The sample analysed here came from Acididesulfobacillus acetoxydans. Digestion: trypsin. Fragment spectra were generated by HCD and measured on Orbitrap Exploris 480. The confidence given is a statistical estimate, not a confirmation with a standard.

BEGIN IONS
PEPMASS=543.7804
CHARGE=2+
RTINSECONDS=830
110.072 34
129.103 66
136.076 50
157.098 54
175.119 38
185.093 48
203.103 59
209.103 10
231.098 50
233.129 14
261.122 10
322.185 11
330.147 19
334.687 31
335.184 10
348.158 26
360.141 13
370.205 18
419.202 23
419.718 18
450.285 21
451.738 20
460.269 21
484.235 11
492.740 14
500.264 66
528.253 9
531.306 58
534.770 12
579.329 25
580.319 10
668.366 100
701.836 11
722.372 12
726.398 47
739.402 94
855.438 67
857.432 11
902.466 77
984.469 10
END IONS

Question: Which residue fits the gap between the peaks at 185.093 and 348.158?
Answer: Taking the difference yields 163.065, in agreement with tyrosine (Y), residue mass 163.063.

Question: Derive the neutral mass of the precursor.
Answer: Using (m/z − 1.00728) × 2, the mass is 1085.546 Da.

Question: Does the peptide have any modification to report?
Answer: No reportable modification.

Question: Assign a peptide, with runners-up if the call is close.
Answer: SPYAHAWVR, probability 0.99

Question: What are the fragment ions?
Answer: 175.119 [y1 +R] | 460.269 [y3 +WV] | 531.306 [y4 +A] | 668.366 [y5 +H] | 334.687 [y5^2] | 739.402 [y6 +A] | 370.205 [y6^2] | 902.466 [y7 +Y] | 451.738 [y7^2] | 500.264 [y8^2 +P] | 185.093 [b2 +SP] | 348.158 [b3 +Y] | 722.372 [y6-17] | 330.147 [b3-18] | 157.098 [a2] | 534.770 [precursor-18^2] | 209.103 [int(AH)] | 233.129 [int(PY-28)] | 261.122 [int(PY)] | 110.072 [imm H] | 136.076 [imm Y]